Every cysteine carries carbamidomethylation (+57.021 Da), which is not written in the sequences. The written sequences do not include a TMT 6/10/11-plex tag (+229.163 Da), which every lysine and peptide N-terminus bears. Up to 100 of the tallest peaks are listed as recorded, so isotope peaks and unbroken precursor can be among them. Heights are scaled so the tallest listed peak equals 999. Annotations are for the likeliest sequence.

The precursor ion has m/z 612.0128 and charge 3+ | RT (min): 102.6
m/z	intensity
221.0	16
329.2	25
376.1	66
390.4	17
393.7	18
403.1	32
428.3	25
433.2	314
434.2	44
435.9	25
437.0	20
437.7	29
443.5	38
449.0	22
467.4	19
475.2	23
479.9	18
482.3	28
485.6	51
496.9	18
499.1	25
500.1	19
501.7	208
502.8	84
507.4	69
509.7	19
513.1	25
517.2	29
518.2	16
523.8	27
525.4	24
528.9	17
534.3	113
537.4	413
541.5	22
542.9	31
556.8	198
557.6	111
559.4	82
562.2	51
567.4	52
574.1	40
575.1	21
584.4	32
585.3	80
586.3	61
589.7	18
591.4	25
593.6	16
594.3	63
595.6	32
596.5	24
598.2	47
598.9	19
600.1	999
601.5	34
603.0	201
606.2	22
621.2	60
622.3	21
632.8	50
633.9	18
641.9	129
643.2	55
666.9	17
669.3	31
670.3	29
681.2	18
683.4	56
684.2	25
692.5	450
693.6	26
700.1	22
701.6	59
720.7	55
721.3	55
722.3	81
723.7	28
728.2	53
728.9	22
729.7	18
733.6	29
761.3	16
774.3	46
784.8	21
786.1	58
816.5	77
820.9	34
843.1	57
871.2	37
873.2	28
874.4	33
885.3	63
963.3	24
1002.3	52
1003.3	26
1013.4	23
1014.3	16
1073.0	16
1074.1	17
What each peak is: 376.1 = y1 +K, 433.2 = y2 +G, 534.3 = y3 +T, 621.2 = y4 +S, 722.3 = y5 +T, 475.2 = y7²⁺ +QV, 600.1 = b3 +SPW, 885.3 = b5 +WV, 1013.4 = b6 +Q, 556.8 = b7²⁺ +V, 517.2 = y3-NH3, 641.9 = b9-H2O²⁺, 692.5 = b10-H2O²⁺, 434.2 = y2 isotope, 622.3 = y4 isotope, 1014.3 = b6 isotope
Assignment: SPWWVQVTSTGK, probability 99%
Precursor error: -1.4 ppm; Share of listed intensity explained: 42%; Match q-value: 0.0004; Source protein: N-acyl-aliphatic-L-amino acid amidohydrolase (Acy1, A0A0R4J050); Organism: Mus musculus

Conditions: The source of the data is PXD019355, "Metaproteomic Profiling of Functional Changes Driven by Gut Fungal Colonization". Source organism: Mus musculus. Experimental condition: material: jejunal tissue. Peptides were produced with trypsin as the protease. Acquisition details: instrument Orbitrap Fusion Lumos, fragmentation CID. MS2 resolution: low (0.5 m/z tolerance).